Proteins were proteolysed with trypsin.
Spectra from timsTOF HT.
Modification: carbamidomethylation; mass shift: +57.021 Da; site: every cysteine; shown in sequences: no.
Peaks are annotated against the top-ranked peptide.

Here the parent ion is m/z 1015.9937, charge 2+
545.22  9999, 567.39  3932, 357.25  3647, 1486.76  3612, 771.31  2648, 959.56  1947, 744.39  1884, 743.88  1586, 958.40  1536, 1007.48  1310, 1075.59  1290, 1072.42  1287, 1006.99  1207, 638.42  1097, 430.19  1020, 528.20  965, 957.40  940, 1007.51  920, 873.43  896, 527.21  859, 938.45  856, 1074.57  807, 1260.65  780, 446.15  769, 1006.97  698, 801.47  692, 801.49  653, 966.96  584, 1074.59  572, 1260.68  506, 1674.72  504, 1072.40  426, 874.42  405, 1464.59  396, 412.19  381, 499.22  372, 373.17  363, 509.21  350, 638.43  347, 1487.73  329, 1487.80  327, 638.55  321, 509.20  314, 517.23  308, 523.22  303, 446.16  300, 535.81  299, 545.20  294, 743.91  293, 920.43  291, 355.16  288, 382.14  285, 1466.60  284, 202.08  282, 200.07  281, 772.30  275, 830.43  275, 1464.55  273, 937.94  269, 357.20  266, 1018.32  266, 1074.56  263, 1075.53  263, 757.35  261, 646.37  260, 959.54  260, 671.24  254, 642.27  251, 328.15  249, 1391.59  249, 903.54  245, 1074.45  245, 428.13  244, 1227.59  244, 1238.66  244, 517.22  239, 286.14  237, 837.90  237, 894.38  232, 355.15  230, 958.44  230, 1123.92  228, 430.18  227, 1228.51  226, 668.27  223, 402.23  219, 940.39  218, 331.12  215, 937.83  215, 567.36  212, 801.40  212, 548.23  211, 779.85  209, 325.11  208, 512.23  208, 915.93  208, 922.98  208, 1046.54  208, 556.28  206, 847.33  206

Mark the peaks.
y(3)+ = 357.25; y(5)+ = 567.39; y(6)+ = 638.42; y(7)+ = 801.49; y(9)+ = 959.56; y(10)+ = 1074.57; y(11)+ = 1260.65; y(13)+ = 1486.76; y(13)++ = 743.88; y(14)++ = 801.40; y(16)++ = 873.43; y(17)++ = 937.94; b(3)+ = 286.14; b(4)+ = 373.17; b(5)+ = 430.19; b(6)+ = 545.22; b(7)+ = 642.27; b(8)+ = 771.31; b(9)+ = 957.40; b(10)+ = 1072.42; b(14)+ = 1464.59; b(16)+ = 1674.72; b(4)-H2O+ = 355.16; b(5)-H2O+ = 412.19; b(6)-H2O+ = 527.21; a(6)+ = 517.23; p-H2O++ = 1006.99; p-NH3++ = 1007.48; int GESG = 331.12; y(13)++ 13C = 744.39

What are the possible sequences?
VGESGDPEWDGTYAPLPIK
Reliability: secure

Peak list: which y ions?
y3, y5, y6, y7, y9, y10, y11, y13, y14, y16 and y17.

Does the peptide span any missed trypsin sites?
The peptide contains none.